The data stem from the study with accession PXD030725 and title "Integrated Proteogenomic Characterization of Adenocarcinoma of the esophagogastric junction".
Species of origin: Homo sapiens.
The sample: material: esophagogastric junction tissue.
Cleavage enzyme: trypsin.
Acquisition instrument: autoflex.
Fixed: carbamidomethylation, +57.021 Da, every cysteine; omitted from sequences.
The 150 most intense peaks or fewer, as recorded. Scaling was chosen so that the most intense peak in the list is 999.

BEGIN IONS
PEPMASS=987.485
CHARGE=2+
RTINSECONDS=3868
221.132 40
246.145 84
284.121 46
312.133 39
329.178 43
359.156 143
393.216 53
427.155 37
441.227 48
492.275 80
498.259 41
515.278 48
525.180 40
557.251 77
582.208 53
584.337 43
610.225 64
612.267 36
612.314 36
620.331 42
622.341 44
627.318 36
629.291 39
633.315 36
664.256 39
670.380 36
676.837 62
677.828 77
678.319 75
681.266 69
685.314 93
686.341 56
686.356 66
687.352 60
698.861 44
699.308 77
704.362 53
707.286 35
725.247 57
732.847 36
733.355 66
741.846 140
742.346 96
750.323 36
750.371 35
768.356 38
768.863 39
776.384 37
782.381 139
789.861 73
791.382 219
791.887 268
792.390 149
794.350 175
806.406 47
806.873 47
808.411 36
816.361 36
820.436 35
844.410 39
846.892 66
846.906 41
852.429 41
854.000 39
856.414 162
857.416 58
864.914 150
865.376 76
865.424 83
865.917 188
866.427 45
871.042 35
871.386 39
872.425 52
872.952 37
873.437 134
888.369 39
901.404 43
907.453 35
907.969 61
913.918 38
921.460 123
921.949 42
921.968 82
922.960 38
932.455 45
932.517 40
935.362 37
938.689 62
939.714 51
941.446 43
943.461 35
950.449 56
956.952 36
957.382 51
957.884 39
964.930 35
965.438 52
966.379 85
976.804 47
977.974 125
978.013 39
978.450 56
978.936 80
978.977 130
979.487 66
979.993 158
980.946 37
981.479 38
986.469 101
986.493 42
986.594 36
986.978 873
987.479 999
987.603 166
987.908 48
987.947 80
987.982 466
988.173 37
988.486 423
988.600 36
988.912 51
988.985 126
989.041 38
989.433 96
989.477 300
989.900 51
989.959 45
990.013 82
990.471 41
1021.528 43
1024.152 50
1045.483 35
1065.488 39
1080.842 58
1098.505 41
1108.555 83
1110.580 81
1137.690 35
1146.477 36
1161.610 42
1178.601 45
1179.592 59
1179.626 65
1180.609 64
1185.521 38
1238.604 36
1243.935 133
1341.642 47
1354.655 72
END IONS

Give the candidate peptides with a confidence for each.
TQEPTQQHFSVAQVFLN
Probability correct: 0.99

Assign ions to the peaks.
y2 +LN = 246.145; y3 +F = 393.216; y4 +V = 492.275; y5 +Q = 620.331; y10 = 1161.610; y14++ = 808.411; y15++ +E = 872.952; b3 +TQE = 359.156; b5 +PT = 557.251; b6 +Q = 685.314; b8 +QH = 950.449; b12 = 1354.655; b12++ = 677.828; b13++ +Q = 741.846; b14++ +V = 791.382; b15++ +F = 864.914; b16++ +L = 921.460; b13-H2O++ = 732.847; b14-H2O++ = 782.381; b15-NH3++ = 856.414; precursor-NH3++ = 978.977; b13++ isotope = 742.346; b14++ isotope = 791.887; b14++ 2nd isotope = 792.390; b16++ isotope = 921.968; precursor-NH3++ isotope = 979.487

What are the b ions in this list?
b3, b5, b6, b8, b12, b13, b14, b15 and b16.

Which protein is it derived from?
Myeloblastin (PRTN3, P24158), residues 92 to 108.

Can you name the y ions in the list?
y2, y3, y4, y5, y10, y14 and y15.

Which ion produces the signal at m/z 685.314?
You are looking at b6 at m/z 685.314, which corresponds to the first 6 residues (TQEPTQ), charge 1+.